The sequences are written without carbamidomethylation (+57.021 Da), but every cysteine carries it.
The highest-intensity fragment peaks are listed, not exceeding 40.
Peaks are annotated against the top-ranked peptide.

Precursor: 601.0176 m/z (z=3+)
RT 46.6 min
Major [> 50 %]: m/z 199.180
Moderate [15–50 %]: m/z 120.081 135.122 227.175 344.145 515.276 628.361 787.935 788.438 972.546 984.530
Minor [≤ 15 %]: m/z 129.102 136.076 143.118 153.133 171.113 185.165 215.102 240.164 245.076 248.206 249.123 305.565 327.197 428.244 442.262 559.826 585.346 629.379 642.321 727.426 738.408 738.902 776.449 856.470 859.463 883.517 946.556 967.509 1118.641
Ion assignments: 135.122 y1-H2O; 153.133 y1; 199.180 a2; 215.102 internal-VD; 227.175 b2; 240.164 y2; 245.076 internal-DE; 248.206 internal-LK[Label:13C(6)]; 327.197 y3; 344.145 internal-VDE; 428.244 y4; 515.276 y5; 559.826 y10++; 628.361 y6; 727.426 y7; 738.408 y13++; 787.935 y14++; 788.438 y14++ iso1; 856.470 y8; 967.509 y9-NH3; 984.530 y9; 1118.641 y10
Possible sequences:
  IIVDELK[Label:13C(6)]QEVISTSSK[Label:13C(6)], probability 99%
Formula: C66[13C]12H137N19O28 | Calculated mass: 1800.0283 Da | Error: +1.5 ppm | Intensity explained: 68% | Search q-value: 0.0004 | From protein: Small ribosomal subunit protein RACK1 (Rack1, P68040) | Position in protein: 265-280 | Residues the ladder does not order: D4-L6

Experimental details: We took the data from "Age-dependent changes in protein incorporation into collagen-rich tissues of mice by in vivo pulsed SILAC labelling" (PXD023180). This one is from Mus musculus. Protein digestion was performed with trypsin. Note that fragmentation was by HCD.